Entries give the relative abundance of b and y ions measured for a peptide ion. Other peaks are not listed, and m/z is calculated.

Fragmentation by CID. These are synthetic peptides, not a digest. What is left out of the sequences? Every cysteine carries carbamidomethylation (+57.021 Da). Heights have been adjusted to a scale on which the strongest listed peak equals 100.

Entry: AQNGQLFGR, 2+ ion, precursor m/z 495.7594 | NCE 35
(175.119,4.0) (y1)
(200.103,32.6) (b2)
(232.140,25.6) (y2)
(314.146,7.3) (b3)
(371.167,2.8) (b4)
(379.209,35.1) (y3)
(396.212,3.3) (y7++)
(460.241,9.1) (y8++)
(492.293,3.6) (y4)
(499.226,0.1) (b5)
(612.310,9.6) (b6)
(620.352,7.5) (y5)
(677.373,27.6) (y6)
(759.378,10.3) (b7)
(791.416,100.0) (y7)
(816.400,1.5) (b8)
(919.474,0.1) (y8)

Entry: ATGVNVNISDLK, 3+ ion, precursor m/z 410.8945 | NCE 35
(147.113,23.0) (y1)
(173.092,79.2) (b2)
(188.116,3.7) (y3++)
(230.114,2.3) (b3)
(260.197,2.9) (y2)
(288.174,5.3) (y5++)
(329.182,8.4) (b4)
(345.195,13.1) (y6++)
(375.224,87.3) (y3)
(443.225,9.1) (b5)
(451.751,100.0) (y8++)
(462.256,23.4) (y4)
(501.285,11.9) (y9++)
(529.796,20.0) (y10++)
(542.293,34.7) (b6)
(575.340,2.7) (y5)
(580.320,5.5) (y11++)
(656.336,5.5) (b7)
(689.383,1.0) (y6)
(788.451,2.3) (y7)
(856.452,7.4) (b9)
(902.494,2.0) (y8)
(971.479,7.6) (b10)
(1001.563,0.6) (y9)

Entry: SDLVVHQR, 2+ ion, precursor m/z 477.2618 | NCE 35
(175.119,9.6) (y1)
(203.066,3.2) (b2)
(270.156,8.2) (y4++)
(303.178,27.7) (y2)
(316.150,45.9) (b3)
(319.690,9.9) (y5++)
(326.177,0.3) (b6++)
(376.232,85.9) (y6++)
(390.206,0.3) (b7++)
(415.219,34.7) (b4)
(433.746,8.2) (y7++)
(440.236,62.2) (y3)
(514.287,11.7) (b5)
(539.305,100.0) (y4)
(638.373,40.9) (y5)
(651.346,20.3) (b6)
(751.457,7.2) (y6)
(779.405,10.8) (b7)
(866.484,0.2) (y7)

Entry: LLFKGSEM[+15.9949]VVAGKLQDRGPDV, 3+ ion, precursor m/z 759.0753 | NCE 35
(227.175,2.7) (b2)
(233.113,0.3) (y2)
(272.148,0.3) (y5++)
(280.184,0.1) (b5++)
(330.166,1.4) (y3)
(374.244,3.2) (b3)
(387.187,2.0) (y4)
(388.221,0.5) (b7++)
(393.691,0.1) (y7++)
(450.233,2.4) (y8++)
(461.739,4.4) (b8++)
(502.339,4.7) (b4)
(511.273,3.4) (b9++)
(514.280,3.6) (y9++)
(542.791,5.5) (y10++)
(543.289,30.2) (y5)
(559.360,2.5) (b5)
(560.807,2.4) (b10++)
(578.309,10.2) (y11++)
(596.326,2.0) (b11++)
(624.836,1.9) (b12++)
(627.844,4.3) (y12++)
(646.392,2.0) (b6)
(658.315,9.5) (y6)
(688.884,3.4) (b13++)
(745.426,2.9) (b14++)
(750.896,0.7) (y14++)
(775.435,3.1) (b7)
(786.374,15.1) (y7)
(809.455,3.6) (b15++)
(815.417,3.4) (y15++)
(858.933,6.5) (y16++)
(866.969,27.9) (b16++)
(887.444,100.0) (y17++)
(899.458,26.2) (y8)
(922.470,6.3) (b8)
(945.019,7.5) (b17++)
(951.491,27.3) (y18++)
(973.530,3.5) (b18++)
(1021.539,10.5) (b9)
(1025.025,40.0) (y19++)
(1027.553,3.8) (y9)
(1079.570,0.3) (b20++)
(1081.567,1.6) (y20++)
(1084.575,13.9) (y10)
(1120.607,6.3) (b10)
(1155.612,11.5) (y11)
(1191.644,5.8) (b11)
(1248.666,3.6) (b12)
(1254.680,1.8) (y12)
(1353.749,0.7) (y13)
(1376.761,1.1) (b13)
(1489.845,0.2) (b14)
(1500.784,0.2) (y14)
(1732.930,0.1) (b16)
(1773.880,0.1) (y17)

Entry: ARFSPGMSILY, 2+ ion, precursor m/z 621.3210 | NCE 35
(182.081,1.6) (y1)
(228.146,0.5) (b2)
(280.153,0.1) (b5++)
(295.165,16.4) (y2)
(374.184,0.3) (b7++)
(375.214,0.6) (b3)
(417.700,1.8) (b8++)
(462.246,9.7) (b4)
(474.242,30.0) (b9++)
(495.281,5.5) (y4)
(530.784,100.0) (b10++)
(559.299,0.2) (b5)
(585.802,0.1) (y10++)
(616.320,0.1) (b6)
(626.322,0.1) (y5)
(683.343,0.2) (y6)
(747.361,10.6) (b7)
(780.396,8.6) (y7)
(834.393,7.2) (b8)
(867.428,0.4) (y8)
(947.477,46.8) (b9)
(1014.496,0.7) (y9)
(1060.561,9.2) (b10)

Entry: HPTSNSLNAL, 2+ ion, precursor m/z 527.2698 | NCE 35
(203.139,21.4) (y2)
(235.119,2.7) (b2)
(269.124,1.6) (b5++)
(317.182,9.3) (y3)
(336.167,1.0) (b3)
(369.182,3.3) (b7++)
(423.199,1.5) (b4)
(426.204,19.3) (b8++)
(430.266,5.1) (y4)
(461.723,100.0) (b9++)
(537.242,1.7) (b5)
(624.274,6.8) (b6)
(631.341,0.6) (y6)
(718.373,0.9) (y7)
(737.358,15.1) (b7)
(819.421,1.1) (y8)
(851.401,42.5) (b8)
(916.473,0.2) (y9)
(922.438,16.1) (b9)

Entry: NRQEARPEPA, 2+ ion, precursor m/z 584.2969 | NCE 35
(187.108,5.8) (y2)
(271.151,6.7) (b2)
(378.199,10.3) (b6++)
(399.210,3.1) (b3)
(413.203,3.5) (y4)
(426.725,14.4) (b7++)
(491.247,100.0) (b8++)
(527.275,8.6) (y9++)
(528.253,28.6) (b4)
(539.773,12.5) (b9++)
(569.304,4.5) (y5)
(599.290,0.8) (b5)
(640.341,41.7) (y6)
(755.391,3.5) (b6)
(769.384,1.9) (y7)
(897.442,11.6) (y8)

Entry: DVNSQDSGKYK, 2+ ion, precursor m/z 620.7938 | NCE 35
(215.103,7.5) (b2)
(310.176,10.5) (y2)
(329.146,2.1) (b3)
(349.179,0.6) (y6++)
(413.209,2.9) (y7++)
(416.178,0.7) (b4)
(438.271,0.8) (y3)
(456.725,100.0) (y8++)
(466.209,1.3) (b9++)
(495.293,4.2) (y4)
(513.746,12.9) (y9++)
(544.236,5.9) (b5)
(563.280,9.3) (y10++)
(582.325,37.5) (y5)
(659.263,1.6) (b6)
(697.352,23.2) (y6)
(746.295,1.4) (b7)
(803.317,0.2) (b8)
(825.410,19.5) (y7)
(912.442,37.8) (y8)
(931.412,1.3) (b9)
(1026.485,5.6) (y9)
(1094.475,4.2) (b10)

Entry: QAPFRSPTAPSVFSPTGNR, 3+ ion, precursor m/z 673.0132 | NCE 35
(200.103,1.9) (b2)
(272.646,3.5) (y5++)
(289.162,0.7) (y2)
(300.666,0.1) (b5++)
(316.162,3.8) (y6++)
(346.183,2.5) (y3)
(389.696,6.1) (y7++)
(439.230,2.7) (y8++)
(444.224,2.2) (b4)
(447.231,4.2) (y4)
(478.751,9.2) (b9++)
(527.277,3.7) (b10++)
(531.272,30.2) (y10++)
(544.284,40.4) (y5)
(566.791,7.5) (y11++)
(570.793,5.8) (b11++)
(600.325,2.5) (b5)
(617.315,3.6) (y12++)
(620.328,23.7) (b12++)
(631.316,35.0) (y6)
(665.841,1.0) (y13++)
(687.357,1.6) (b6)
(693.862,11.4) (b13++)
(709.357,4.1) (y14++)
(737.378,12.2) (b14++)
(778.384,50.8) (y7)
(784.410,1.3) (b7)
(785.904,3.6) (b15++)
(787.408,1.6) (y15++)
(836.428,1.7) (b16++)
(860.942,1.2) (y16++)
(877.453,7.3) (y8)
(885.458,1.4) (b8)
(909.468,100.0) (y17++)
(921.960,2.8) (b18++)
(944.987,4.2) (y18++)
(956.495,14.9) (b9)
(964.485,3.8) (y9)
(1053.548,0.2) (b10)
(1061.537,12.3) (y10)
(1140.580,0.7) (b11)
(1239.648,0.5) (b12)

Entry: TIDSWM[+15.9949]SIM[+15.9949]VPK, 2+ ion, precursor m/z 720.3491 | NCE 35
(215.139,7.1) (b2)
(244.166,51.9) (y2)
(330.166,13.4) (b3)
(343.234,25.5) (y3)
(417.198,22.2) (b4)
(419.214,6.5) (y7++)
(490.269,52.3) (y4)
(512.254,18.8) (y8++)
(555.770,26.8) (y9++)
(603.277,35.7) (b5)
(603.353,35.7) (y5)
(613.283,66.7) (y10++)
(669.825,27.9) (y11++)
(690.385,71.5) (y6)
(750.313,14.9) (b6)
(837.345,66.9) (b7)
(837.421,66.9) (y7)
(950.429,15.3) (b8)
(1023.500,100.0) (y8)
(1097.464,22.4) (b9)
(1110.532,32.0) (y9)
(1196.533,96.9) (b10)
(1225.559,74.3) (y10)
(1293.585,40.1) (b11)
(1338.643,0.2) (y11)

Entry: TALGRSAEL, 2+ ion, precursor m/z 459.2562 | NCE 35
(132.102,4.0) (y1)
(173.092,35.2) (b2)
(250.153,0.5) (b5++)
(261.145,36.3) (y2)
(286.176,14.3) (b3)
(288.161,1.4) (y5++)
(293.669,1.5) (b6++)
(316.672,0.5) (y6++)
(329.188,2.6) (b7++)
(332.182,2.5) (y3)
(343.198,5.9) (b4)
(373.214,98.4) (y7++)
(393.709,84.8) (b8++)
(408.732,4.4) (y8++)
(419.214,10.5) (y4)
(499.299,7.0) (b5)
(575.315,5.6) (y5)
(586.331,8.3) (b6)
(632.336,55.6) (y6)
(657.368,26.8) (b7)
(745.420,100.0) (y7)
(786.410,48.7) (b8)
(816.457,4.1) (y8)

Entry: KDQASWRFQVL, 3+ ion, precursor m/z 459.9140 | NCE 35
(132.102,6.3) (y1)
(222.116,0.2) (b4++)
(231.170,16.2) (y2)
(244.129,0.4) (b2)
(265.632,1.6) (b5++)
(358.672,1.4) (b6++)
(359.229,2.0) (y3)
(372.188,0.7) (b3)
(436.722,13.1) (b7++)
(443.225,3.2) (b4)
(468.259,0.8) (y7++)
(506.297,4.2) (y4)
(510.257,2.9) (b8++)
(530.257,1.5) (b5)
(567.806,0.7) (y9++)
(574.286,100.0) (b9++)
(662.398,2.3) (y5)
(716.336,0.2) (b6)
(848.478,1.2) (y6)
(872.437,0.1) (b7)
(935.510,0.1) (y7)
(1019.506,0.1) (b8)